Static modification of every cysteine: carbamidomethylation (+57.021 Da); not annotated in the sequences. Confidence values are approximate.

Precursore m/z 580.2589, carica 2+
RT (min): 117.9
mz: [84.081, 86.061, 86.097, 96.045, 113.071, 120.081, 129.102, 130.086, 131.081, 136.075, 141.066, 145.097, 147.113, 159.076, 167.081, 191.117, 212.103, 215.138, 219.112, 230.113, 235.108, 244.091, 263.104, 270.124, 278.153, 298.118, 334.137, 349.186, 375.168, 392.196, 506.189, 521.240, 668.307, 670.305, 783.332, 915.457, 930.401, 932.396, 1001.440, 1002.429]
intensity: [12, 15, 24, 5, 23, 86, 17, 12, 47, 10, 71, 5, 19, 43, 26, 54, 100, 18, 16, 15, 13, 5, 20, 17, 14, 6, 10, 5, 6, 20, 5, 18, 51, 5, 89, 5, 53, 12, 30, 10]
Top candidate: GTAFDFENMK
Est. probability: 0.99
PTMs: none | Protein: Rab GDP dissociation inhibitor alpha (GDI1, P31150) | Neutral mass: 1158.503 Da | Stretches of unproven order: G1-T2
Fragment annotation:
mz,ion
147.113,y1
278.153,y2
392.196,y3
521.240,y4
668.307,y5
783.332,y6
930.401,y7
1001.440,y8
159.076,b2
230.113,b3
129.102,y1-H2O
130.086,y1-NH3
375.168,y3-NH3
141.066,b2-H2O
212.103,b3-H2O
131.081,a2
191.117,int(AF-CO)
219.112,int(AF)
235.108,int(FD-CO)
244.091,int(EN)
263.104,int(FD)
334.137,int(AFD)
506.189,int(DFEN)
84.081,imm(K-NH3)
120.081,imm(F)

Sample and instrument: Organism: Homo sapiens. Sample details: material: peripheral blood mononuclear cell nuclear extract; treatment: none (nuclear proteome); extract: nuclear extract, FASP digest; method: label-free, SAX fractionation; fraction: SAX pH 6. The fragmentation method was HCD.